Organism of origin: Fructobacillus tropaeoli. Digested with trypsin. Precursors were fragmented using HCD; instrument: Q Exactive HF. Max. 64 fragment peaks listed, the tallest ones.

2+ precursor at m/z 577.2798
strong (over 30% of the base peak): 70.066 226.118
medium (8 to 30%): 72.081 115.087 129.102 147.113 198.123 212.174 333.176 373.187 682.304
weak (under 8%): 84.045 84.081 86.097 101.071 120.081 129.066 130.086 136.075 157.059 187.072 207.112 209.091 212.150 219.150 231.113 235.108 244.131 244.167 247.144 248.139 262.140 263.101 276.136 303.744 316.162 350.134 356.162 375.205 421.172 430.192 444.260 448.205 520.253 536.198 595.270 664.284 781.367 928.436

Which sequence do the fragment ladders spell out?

The precursor ion (m/z 577.2798, charge 2+) has a neutral mass of 1152.545 Da.

y series, read from the C-terminus, starting from water plus a proton (19.018):
y1 147.113: +128.095 = K
y2 262.140: +115.027 = D
y3 333.176: +71.036 = A
y4 448.205: +115.029 = D
y5 595.270: +147.065 = F
y6 682.304: +87.034 = S
y7 781.367: +99.063 = V
y8 928.436: +147.069 = F
Step from the last y ion to MH+: 225.12 = maybe P + Q; order not shown

From a start of one proton (1.007), the b ions read from the N-terminal end:
b2 226.118: +225.111 = maybe P + Q; order not shown
b3 373.187: +147.069 = F

Putting the steps together: [225.111 Da]FVSFDADK. This is not a full sequence.

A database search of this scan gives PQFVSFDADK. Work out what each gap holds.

The gap of 225.111 is PQ, calculated 225.111.
Its calculated mass is 1152.545 Da, and the precursor gives 1152.545.

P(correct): 99%
Marked peaks: 147.113 is y1 +K | 262.140 is y2 +D | 333.176 is y3 +A | 448.205 is y4 +D | 595.270 is y5 +F | 682.304 is y6 +S | 781.367 is y7 +V | 928.436 is y8 +F | 226.118 is b2 +PQ | 373.187 is b3 +F | 129.102 is y1-H2O | 130.086 is y1-NH3 | 244.131 is y2-H2O | 430.192 is y4-H2O | 209.091 is b2-NH3 | 356.162 is b3-NH3 | 198.123 is a2 | 187.072 is int. DA | 207.112 is int. SF-CO | 219.150 is int. FV-CO | 235.108 is int. SF | 247.144 is int. FV | 248.139 is int. QF-CO | 263.101 is int. FD | 276.136 is int. QF | 350.134 is int. SFD | 375.205 is int. QFV | 421.172 is int. SFDA | 70.066 is imm(P) | 72.081 is imm(V) | 84.045 is imm(Q-NH3) | 84.081 is imm(K-NH3) | 101.071 is imm(Q) | 120.081 is imm(F)